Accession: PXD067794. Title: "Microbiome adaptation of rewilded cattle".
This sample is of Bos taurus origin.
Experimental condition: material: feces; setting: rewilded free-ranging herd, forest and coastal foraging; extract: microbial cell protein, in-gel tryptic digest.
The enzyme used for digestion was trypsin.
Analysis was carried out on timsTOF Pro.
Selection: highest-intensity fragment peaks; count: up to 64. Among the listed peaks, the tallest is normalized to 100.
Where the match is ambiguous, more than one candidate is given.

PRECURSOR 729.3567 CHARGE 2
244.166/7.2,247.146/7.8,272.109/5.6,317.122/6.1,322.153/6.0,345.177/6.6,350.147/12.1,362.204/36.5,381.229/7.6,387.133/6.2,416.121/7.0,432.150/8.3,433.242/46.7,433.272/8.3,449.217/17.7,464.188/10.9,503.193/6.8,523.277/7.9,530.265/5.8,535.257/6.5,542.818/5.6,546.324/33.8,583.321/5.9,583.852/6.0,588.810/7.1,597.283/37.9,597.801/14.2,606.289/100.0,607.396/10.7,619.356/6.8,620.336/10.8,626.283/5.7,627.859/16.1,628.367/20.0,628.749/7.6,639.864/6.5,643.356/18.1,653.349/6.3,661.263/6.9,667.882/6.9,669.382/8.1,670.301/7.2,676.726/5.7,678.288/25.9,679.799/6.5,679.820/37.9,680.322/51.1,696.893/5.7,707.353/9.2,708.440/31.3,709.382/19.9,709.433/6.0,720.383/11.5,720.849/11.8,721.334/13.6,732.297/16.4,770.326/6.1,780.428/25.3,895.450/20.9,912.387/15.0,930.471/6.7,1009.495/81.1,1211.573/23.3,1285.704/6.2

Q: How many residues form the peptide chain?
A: Residues: 12.

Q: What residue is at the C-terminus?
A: Lysine [K].

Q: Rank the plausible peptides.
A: VFW[+15.9949]NDAYLAQSK (0.90)

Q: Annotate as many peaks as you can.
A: 606.289 y10^2 | 1009.495 y9 | 680.322 y11^2 iso1 | 433.242 y4 | 597.283 y10-18^2 | 679.820 y11^2 | 362.204 y3 | 546.324 y5 | 678.288 b5 | 780.428 y7 | 1211.573 y10 | 895.450 y8 | 709.382 y6 | 449.217 b3 | 732.297 b6-17 | 912.387 b7 | 350.147 FW[+15.9949] internal | 720.849 precursor-17^2 | 432.150 W[+15.9949]ND internal | 247.146 b2 | 661.263 b5-17 | 345.177 y3-17 | 317.122 W[+15.9949]N internal | 322.153 FW[+15.9949]-28 internal

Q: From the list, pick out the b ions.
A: b2, b3, b5 and b7.

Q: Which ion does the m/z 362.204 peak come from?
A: The peak at m/z 362.204 is assigned to y3, which represents the last 3 residues (QSK), charge 1+.

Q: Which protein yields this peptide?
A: Anion exchange protein (SLC4A1, Q9XSW5), residues 307 to 318; it is shared, with other genes numbering 2.